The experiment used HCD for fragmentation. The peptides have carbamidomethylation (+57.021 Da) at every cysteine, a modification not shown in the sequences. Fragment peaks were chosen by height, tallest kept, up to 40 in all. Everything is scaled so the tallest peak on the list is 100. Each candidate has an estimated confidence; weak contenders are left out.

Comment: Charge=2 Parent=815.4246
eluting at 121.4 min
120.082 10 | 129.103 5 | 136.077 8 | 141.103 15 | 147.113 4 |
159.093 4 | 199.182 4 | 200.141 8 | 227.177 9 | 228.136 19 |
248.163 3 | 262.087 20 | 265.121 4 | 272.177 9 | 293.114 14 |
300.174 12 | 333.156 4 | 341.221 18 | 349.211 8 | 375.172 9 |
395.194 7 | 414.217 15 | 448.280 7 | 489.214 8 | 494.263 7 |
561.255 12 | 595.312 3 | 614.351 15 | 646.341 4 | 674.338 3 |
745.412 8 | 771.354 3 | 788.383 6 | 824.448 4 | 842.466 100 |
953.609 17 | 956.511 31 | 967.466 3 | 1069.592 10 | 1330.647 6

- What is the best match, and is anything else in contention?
  IWNM[Oxidation]LNPPAEVTTK, probability 99%

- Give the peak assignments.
  147.113 = y1, 248.163 = y2, 349.211 = y3, 448.280 = y4, 745.412 = y7, 842.466 = y8, 956.511 = y9, 1069.592 = y10, 300.174 = b2, 414.217 = b3, 561.255 = b4, 674.338 = b5, 788.383 = b6, 129.103 = y1-H2O, 824.448 = y8-H2O, 771.354 = b6-NH3, 272.177 = a2, 646.341 = a5, 200.141 = internal LN-CO, 228.136 = internal LN, 262.087 = internal NM[Oxidation], 375.172 = internal NM[Oxidation]L, 395.194 = internal PPAE, 489.214 = internal NM[Oxidation]LN, 494.263 = internal PPAEV, 595.312 = internal PPAEVT, 159.093 = imm(W)

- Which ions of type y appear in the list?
  y1, y2, y3, y4, y7, y8, y9 and y10.

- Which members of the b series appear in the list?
  b2, b3, b4, b5 and b6.